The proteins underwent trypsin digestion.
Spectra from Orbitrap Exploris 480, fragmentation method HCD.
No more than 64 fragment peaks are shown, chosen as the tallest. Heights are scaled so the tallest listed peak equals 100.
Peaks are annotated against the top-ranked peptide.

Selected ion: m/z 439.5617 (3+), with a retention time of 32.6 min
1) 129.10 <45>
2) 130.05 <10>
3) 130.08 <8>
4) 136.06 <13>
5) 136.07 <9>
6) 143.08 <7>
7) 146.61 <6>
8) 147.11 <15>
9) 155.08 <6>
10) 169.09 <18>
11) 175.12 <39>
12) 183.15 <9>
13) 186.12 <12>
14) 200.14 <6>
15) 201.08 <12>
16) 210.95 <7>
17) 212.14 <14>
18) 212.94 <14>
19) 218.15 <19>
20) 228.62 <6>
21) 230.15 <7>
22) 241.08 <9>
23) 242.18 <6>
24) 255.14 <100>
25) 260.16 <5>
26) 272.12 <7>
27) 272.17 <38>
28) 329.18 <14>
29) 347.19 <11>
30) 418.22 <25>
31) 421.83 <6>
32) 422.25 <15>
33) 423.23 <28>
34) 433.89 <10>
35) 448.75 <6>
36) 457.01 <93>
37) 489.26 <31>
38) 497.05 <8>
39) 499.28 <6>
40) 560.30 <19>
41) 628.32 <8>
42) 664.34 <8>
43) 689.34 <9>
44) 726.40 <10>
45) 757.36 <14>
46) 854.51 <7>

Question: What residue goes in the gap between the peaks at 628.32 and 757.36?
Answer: Taking the difference yields 129.04, in agreement with glutamate (E), residue mass 129.04.

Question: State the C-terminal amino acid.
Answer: That is lysine (K).

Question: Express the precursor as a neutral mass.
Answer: 1315.663 Da, i.e. (m/z − 1.00728) × 3.

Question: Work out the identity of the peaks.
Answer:
147.11 y1+ +K
218.15 y2+ +A
347.19 y3+ +E
418.22 y4+ +A
489.26 y5+ +A
560.30 y6+ +A
689.34 y7+ +E
242.18 b2+ +KL
499.28 b4+ +QE
628.32 b5+ +E
757.36 b6+ +E
129.10 y1-H2O+
130.08 y1-NH3+
200.14 y2-H2O+
329.18 y3-H2O+
272.12 internal EAA

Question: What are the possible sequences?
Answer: KLQEEEAAAEAK
Certainty: 99%

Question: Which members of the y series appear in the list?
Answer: y1, y2, y3, y4, y5, y6 and y7.

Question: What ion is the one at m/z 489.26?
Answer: At m/z 489.26: y5+, corresponding to the last 5 residues (AAEAK), charge 1+.

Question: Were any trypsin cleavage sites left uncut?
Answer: No cut occurred after K1, so the count is 1.

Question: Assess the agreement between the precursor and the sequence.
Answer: Calculated m/z: 439.5613; error: +1.0 ppm.